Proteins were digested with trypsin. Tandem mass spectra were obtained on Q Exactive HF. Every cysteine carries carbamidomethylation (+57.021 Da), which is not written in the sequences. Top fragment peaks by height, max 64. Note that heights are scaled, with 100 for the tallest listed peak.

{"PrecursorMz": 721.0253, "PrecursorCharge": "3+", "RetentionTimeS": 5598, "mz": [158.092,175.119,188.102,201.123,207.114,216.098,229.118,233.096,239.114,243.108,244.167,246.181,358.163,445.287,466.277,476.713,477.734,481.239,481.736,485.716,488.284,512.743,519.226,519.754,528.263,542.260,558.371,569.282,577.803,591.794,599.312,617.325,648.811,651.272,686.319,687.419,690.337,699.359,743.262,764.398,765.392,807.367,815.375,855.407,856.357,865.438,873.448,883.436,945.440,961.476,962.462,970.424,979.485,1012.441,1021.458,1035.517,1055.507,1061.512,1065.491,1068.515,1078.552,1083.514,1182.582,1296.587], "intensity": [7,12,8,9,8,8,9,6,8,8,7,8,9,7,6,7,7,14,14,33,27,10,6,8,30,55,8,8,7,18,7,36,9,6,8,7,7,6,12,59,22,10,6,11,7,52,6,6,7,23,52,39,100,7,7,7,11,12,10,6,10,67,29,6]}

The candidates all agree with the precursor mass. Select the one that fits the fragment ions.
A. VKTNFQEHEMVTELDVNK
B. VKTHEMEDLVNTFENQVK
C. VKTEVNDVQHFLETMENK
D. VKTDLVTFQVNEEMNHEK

VKTHEMEDLVNTFENQVK, choice B. Looking at matched b and y ions, we get 0 for A, 16 for B, 0 for C and 1 for D.

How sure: 99%
Peaks accounted for: 188.102 = int. NT-CO, 201.123 = int. DL-CO, 216.098 = int. NT, 229.118 = int. DL, 239.114 = int. TH, 243.108 = int. NQ, 246.181 = y2, 358.163 = int. EDL, 466.277 = b4, 476.713 = b8-H2O^2, 481.239 = y8-H2O^2, 481.736 = y8-NH3^2, 485.716 = b8^2, 488.284 = y4, 542.260 = b9^2, 591.794 = b10^2, 599.312 = y5-H2O, 617.325 = y5, 648.811 = b11^2, 690.337 = b12-H2O^2, 764.398 = y6, 855.407 = b7, 865.438 = y7, 961.476 = y8-H2O, 962.462 = y8-NH3, 970.424 = b8, 979.485 = y8, 1065.491 = b9-H2O, 1078.552 = y9, 1083.514 = b9, 1182.582 = b10